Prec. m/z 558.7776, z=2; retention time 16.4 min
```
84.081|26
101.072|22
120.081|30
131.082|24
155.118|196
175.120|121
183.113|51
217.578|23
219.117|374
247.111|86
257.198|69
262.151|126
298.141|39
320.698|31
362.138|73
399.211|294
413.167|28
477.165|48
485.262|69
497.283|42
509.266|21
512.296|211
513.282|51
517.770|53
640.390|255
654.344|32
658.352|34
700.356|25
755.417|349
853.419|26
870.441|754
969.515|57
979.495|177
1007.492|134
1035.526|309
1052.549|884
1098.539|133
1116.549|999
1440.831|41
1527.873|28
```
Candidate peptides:
* M[+15.9949]VDDKIHSR (confident)
Modified residues: oxidation on M1
Formula: C45H77N15O16S
Precursor mass error: +1.2 ppm
Backbone bonds with an ion: 8 of 8
Peak assignments: {"84.081": "imm K-NH3", "175.120": "y1", "183.113": "b2-CH4SO", "219.117": "a2", "247.111": "b2", "262.151": "y2", "298.141": "b3-CH4SO", "320.698": "y5++", "362.138": "b3", "399.211": "y3", "413.167": "b4-CH4SO", "477.165": "b4", "485.262": "y8++", "512.296": "y4", "640.390": "y5", "654.344": "b6-CH4SO", "755.417": "y6", "853.419": "y7-NH3", "870.441": "y7", "969.515": "y8", "1116.549": "precursor"}

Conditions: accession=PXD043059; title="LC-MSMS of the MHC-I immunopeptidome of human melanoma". Biological source: Homo sapiens. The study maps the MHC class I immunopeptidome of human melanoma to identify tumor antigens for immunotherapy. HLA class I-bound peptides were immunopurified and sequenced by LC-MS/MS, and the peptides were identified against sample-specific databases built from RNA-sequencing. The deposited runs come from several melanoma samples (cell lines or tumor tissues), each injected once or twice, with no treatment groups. Conditions of this sample: extract: MHC class I immunoprecipitated peptides. Digestion enzyme: none used. For these measurements the instrument was orbitrap.